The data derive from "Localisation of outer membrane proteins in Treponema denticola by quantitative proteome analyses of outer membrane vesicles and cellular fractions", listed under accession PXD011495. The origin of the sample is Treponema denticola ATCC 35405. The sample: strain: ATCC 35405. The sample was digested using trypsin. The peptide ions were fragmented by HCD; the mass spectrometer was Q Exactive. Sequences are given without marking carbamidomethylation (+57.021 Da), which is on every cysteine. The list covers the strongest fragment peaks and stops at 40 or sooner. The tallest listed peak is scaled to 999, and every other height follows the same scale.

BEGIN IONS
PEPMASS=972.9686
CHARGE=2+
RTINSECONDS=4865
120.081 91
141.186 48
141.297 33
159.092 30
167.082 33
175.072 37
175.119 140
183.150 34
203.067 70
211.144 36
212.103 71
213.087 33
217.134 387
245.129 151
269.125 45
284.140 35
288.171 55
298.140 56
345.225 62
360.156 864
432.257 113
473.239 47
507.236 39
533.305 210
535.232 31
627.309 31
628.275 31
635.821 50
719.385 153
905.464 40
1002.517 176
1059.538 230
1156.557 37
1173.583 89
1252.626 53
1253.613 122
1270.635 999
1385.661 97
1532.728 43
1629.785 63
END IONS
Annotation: y(1) +R 175.12; y(3) +GL 345.23; y(4) +S 432.26; y(5) +T 533.31; y(6) +W 719.39; y(7) +W 905.46; y(8) +P 1002.52; y(9) +G 1059.54; y(10) +N 1173.58; y(11) +P 1270.64; y(11)²⁺ 635.82; y(12) +D 1385.66; y(13) +F 1532.73; y(14) +P 1629.79; b(2) +N(+0.98)S 203.07; y(10)-NH3 1156.56; y(11)-H2O 1252.63; y(11)-NH3 1253.61; y(11)-NH3²⁺ 627.31; b(3)-H2O 298.14; a(2) 175.07; int(LP-CO) 183.15; int(LP) 211.14; int(PN) 212.10; int(DP) 213.09; int(PF-CO) 217.13; int(PF) 245.13; int(PNG) 269.13; int(PW) 284.14; int(PFD) 360.16; int(LPFD) 473.24; int(PFDPNG) 628.28; F immonium 120.08; W immonium 159.09
Best candidate: N(+0.98)SLPFDPNGPWWTSGLR
Reliability: very high, 98%
Mods: deamidation on N1 | Molecular formula: C90H125N23O26 | Mass error: +3.1 ppm | Explained intensity: 95% | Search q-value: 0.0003 | Neutral mass: 1943.923 Da | Stretches of unproven order: N1-S2, G15-L16